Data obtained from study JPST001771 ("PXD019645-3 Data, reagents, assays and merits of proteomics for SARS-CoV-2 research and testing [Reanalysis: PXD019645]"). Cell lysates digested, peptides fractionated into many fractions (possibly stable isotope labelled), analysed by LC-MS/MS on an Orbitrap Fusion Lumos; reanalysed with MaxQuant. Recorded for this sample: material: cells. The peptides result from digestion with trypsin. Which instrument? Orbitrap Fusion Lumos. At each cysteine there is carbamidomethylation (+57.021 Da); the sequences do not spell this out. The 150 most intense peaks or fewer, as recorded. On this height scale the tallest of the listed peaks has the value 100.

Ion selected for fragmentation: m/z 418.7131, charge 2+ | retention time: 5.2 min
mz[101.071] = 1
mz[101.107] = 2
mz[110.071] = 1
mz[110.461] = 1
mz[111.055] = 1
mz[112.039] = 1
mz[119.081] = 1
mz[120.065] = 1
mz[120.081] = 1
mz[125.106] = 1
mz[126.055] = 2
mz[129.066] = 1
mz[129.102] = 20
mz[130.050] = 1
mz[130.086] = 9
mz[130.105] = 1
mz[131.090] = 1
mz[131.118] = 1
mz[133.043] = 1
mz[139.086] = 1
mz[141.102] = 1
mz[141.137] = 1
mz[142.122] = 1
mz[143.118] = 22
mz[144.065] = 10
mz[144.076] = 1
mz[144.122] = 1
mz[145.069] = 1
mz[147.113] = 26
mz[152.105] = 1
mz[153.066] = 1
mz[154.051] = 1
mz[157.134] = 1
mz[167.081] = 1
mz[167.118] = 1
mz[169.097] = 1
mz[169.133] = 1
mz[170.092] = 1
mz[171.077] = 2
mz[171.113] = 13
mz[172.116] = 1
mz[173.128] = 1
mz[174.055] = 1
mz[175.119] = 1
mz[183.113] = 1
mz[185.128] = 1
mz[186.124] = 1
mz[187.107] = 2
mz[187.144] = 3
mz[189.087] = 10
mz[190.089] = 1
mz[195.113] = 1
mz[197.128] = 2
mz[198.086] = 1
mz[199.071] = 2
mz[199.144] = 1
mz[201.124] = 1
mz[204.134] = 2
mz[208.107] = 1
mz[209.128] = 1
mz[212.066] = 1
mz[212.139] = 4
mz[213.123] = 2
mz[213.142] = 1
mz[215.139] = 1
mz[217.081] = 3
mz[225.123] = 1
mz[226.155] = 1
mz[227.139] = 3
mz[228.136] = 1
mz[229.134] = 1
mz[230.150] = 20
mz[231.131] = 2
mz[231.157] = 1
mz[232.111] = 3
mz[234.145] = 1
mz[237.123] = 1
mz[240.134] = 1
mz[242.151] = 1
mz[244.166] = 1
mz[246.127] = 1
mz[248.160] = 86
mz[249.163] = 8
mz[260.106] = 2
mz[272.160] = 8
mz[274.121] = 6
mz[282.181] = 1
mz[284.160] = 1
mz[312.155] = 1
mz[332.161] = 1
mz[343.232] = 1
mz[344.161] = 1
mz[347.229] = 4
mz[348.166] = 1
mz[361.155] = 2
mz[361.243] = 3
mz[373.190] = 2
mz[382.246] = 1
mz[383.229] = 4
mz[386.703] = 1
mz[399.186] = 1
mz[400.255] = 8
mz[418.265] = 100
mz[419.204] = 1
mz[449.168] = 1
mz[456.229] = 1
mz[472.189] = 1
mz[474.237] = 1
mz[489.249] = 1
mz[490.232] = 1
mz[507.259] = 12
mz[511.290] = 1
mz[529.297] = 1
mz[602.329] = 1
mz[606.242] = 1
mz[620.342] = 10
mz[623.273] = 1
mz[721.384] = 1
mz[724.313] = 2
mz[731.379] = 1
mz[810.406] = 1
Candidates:
- DTLCVTK (prob. 99%)
Mods: only the fixed ones; Chemical formula: C34H61N9O13S; Calculated mass: 835.4110 Da; Precursor error: +0.8 ppm; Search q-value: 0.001; Measured neutral mass: 835.412 Da; Order not shown by the fragments: none
Explained peaks: 101.11 -> Imm-K, 129.10 -> y(1)-H2O, 130.09 -> y(1)-NH3, 130.11 -> y(1)-H2O isotope, 131.09 -> y(1)-NH3 isotope, 133.04 -> Imm-C(cam), 147.11 -> y(1), 173.13 -> int VT-CO, 183.11 -> int VT-H2O, 187.14 -> int TL-CO, 189.09 -> a(2), 190.09 -> a(2) isotope, 197.13 -> int TL-H2O, 199.07 -> b(2)-H2O, 201.12 -> int VT, 215.14 -> int TL, 217.08 -> b(2), 230.15 -> y(2)-H2O, 231.13 -> y(2)-NH3, 232.11 -> int CV-CO, 246.13 -> int LC-CO, 248.16 -> y(2), 249.16 -> y(2) isotope, 260.11 -> int CV, 274.12 -> int LC, 312.16 -> b(3)-H2O, 347.23 -> y(3), 361.16 -> int CVT, 373.19 -> int LCV, 472.19 -> b(4)-H2O, 474.24 -> int TLCV, 489.25 -> y(4)-H2O, 490.23 -> y(4)-NH3, 507.26 -> y(4), 602.33 -> y(5)-H2O, 620.34 -> y(5), 721.38 -> y(6)